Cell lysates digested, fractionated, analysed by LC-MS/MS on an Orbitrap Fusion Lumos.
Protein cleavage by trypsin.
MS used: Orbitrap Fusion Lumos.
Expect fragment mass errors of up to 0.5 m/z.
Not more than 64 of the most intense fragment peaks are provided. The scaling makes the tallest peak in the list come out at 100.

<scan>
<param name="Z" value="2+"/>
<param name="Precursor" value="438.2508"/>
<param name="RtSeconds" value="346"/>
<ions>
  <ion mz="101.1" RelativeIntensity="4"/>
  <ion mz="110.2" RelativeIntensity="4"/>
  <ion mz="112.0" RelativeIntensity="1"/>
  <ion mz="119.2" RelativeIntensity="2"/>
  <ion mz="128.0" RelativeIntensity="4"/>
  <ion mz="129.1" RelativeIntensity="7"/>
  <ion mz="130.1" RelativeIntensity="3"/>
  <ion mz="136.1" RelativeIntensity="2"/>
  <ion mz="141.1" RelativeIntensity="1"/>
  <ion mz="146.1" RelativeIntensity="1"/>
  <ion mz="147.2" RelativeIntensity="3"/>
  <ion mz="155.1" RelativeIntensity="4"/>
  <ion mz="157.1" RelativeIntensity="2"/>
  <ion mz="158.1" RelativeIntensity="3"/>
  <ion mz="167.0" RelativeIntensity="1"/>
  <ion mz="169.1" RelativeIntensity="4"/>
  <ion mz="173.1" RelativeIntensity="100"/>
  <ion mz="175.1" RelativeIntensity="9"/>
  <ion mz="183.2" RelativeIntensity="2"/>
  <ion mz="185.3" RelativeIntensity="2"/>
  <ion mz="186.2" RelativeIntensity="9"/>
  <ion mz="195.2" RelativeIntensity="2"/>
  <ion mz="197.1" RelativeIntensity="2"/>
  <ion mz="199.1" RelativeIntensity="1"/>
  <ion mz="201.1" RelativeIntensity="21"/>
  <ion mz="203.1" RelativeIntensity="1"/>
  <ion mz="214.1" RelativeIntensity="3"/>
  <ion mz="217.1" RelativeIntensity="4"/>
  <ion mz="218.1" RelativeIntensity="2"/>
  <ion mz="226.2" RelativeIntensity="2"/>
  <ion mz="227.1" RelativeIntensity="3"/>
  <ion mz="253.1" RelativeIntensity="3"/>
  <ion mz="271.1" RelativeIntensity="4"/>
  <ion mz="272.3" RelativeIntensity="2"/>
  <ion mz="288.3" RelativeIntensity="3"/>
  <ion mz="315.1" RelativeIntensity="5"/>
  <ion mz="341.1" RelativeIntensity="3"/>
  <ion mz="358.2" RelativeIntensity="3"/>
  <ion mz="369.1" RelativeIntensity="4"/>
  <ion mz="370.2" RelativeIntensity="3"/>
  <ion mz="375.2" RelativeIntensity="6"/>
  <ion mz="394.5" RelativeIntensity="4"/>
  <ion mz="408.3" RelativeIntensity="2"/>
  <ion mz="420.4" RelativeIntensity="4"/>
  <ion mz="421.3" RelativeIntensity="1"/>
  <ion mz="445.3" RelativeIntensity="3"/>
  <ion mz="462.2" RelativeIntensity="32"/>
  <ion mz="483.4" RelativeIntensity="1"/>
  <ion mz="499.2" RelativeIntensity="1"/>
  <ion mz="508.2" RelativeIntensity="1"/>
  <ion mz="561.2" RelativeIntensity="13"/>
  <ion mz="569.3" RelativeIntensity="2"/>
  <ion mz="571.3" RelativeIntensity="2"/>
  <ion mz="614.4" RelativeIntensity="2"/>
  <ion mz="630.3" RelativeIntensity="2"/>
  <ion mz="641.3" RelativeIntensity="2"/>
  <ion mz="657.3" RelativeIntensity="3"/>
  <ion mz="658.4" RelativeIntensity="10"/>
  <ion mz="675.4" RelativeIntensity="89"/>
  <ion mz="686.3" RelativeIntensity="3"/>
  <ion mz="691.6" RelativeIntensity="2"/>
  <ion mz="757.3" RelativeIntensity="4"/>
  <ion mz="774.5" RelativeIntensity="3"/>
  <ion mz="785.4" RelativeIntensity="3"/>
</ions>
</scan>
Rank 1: TVNVSSIR
Match confidence: 0.99
Calculated mass: 874.4872 Da | Cleavages seen: 6 of 7 | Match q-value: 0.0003 | Residues the ladder does not order: T1-V2
Identified fragments: 175.1 y1; 288.3 y2; 375.2 y3; 462.2 y4; 561.2 y5; 675.4 y6; 201.1 b2; 315.1 b3; 158.1 y1-NH3; 271.1 y2-NH3; 358.2 y3-NH3; 445.3 y4-NH3; 657.3 y6-H2O; 658.4 y6-NH3; 571.3 b6-NH3; 173.1 a2